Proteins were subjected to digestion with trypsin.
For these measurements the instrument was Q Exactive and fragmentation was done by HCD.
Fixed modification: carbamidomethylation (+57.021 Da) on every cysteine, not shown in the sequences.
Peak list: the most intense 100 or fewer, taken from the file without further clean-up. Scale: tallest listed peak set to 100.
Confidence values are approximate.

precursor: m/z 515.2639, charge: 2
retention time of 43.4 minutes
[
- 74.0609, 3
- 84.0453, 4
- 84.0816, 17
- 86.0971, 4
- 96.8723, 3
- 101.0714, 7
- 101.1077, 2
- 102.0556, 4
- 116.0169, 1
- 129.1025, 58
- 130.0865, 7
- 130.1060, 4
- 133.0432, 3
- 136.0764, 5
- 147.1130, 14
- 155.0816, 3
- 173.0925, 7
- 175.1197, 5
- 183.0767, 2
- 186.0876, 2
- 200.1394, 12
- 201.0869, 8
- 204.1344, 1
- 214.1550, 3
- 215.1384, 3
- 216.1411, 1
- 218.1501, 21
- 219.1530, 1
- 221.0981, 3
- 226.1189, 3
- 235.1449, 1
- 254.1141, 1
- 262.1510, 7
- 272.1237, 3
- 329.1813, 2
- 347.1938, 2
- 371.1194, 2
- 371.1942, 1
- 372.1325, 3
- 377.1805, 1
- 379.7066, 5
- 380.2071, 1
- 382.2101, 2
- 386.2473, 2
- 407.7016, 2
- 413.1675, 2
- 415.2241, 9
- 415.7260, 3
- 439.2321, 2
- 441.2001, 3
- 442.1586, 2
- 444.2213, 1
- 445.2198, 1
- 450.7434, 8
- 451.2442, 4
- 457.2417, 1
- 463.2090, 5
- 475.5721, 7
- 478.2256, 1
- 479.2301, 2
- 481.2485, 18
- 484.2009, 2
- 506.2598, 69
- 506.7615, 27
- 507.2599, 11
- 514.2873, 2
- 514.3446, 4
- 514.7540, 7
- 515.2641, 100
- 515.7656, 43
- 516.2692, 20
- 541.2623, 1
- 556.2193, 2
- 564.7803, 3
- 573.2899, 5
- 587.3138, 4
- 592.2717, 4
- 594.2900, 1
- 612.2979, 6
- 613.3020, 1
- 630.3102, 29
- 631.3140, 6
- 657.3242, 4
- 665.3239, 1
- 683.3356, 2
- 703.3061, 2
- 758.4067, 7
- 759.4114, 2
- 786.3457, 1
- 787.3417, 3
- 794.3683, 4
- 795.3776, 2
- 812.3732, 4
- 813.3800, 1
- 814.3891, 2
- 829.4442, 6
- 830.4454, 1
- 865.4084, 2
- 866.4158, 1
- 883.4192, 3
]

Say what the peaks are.
E-H2O immonium 84.0453; K-NH3 immonium 84.0816; K immonium 101.1077; a1 102.0556; y1-H2O 129.1025; y1-NH3 130.0865; y1-H2O 13C 130.1060; y1 147.1130; int(GP) 155.0816; a2 173.0925; b2-H2O 183.0767; y2-H2O 200.1394; b2 201.0869; y2 218.1501; y2 13C 219.1530; b3-H2O 254.1141; b3 272.1237; y3-H2O 329.1813; y3 347.1938; y7-NH3++ 371.1942; y7++ 379.7066; y7++ 13C 380.2071; b4-H2O 382.2101; int(GPEE) 413.1675; y8++ 415.2241; y8++ 13C 415.7260; b5-H2O 439.2321; y9++ 450.7434; y9++ 13C 451.2442; b5 457.2417; precursor-H2O++ 506.2598; precursor-H2O++ 13C 506.7615; precursor-H2O++ 13C2 507.2599; precursor++ 515.2641; precursor++ 13C 515.7656; precursor++ 13C2 516.2692; y5 573.2899; y6-H2O 612.2979; y6-H2O 13C 613.3020; y6 630.3102; y6 13C 631.3140; b7-H2O 665.3239; b7 683.3356; y7 758.4067; y7 13C 759.4114; b8-H2O 794.3683; b8-H2O 13C 795.3776; b8 812.3732; b8 13C 813.3800; y8 829.4442; y8 13C 830.4454; b9-H2O 865.4084; b9-H2O 13C 866.4158; b9 883.4192

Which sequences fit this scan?
EAAKGPEEAK 0.99